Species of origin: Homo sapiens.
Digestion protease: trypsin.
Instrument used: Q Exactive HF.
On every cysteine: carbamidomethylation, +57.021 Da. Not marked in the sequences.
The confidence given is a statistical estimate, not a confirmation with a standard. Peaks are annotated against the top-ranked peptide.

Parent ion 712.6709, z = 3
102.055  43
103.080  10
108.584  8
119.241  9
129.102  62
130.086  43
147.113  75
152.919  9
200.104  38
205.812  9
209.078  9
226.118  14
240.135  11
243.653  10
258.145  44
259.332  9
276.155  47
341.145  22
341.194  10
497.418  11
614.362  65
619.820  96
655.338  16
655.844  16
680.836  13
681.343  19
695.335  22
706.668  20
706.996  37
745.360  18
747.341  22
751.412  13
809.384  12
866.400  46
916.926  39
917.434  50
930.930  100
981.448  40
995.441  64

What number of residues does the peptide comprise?
17 amino acid residues.

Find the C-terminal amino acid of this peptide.
Lysine (K).

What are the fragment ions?
Imm-E at 102.06, y1-H2O at 129.10, y1-NH3 at 130.09, y1 at 147.11, b2 at 200.10, y2-H2O at 258.15, y2 at 276.16, b11 2+ at 680.84, b11 2+ iso1 at 681.34, y11 2+ at 695.34, prec-H2O 3+ at 706.67, prec-NH3 3+ at 707.00, b12 2+ at 745.36, b6 at 747.34, b13 2+ at 809.38, b14 2+ at 866.40, b15 2+ at 930.93, b16 2+ at 995.44

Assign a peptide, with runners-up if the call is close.
AQFERDLQTRDEQNEEK
Confidence: confident

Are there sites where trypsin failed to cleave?
Total missed: 2 (after R5 and R10).

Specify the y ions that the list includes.
y1, y2 and y11.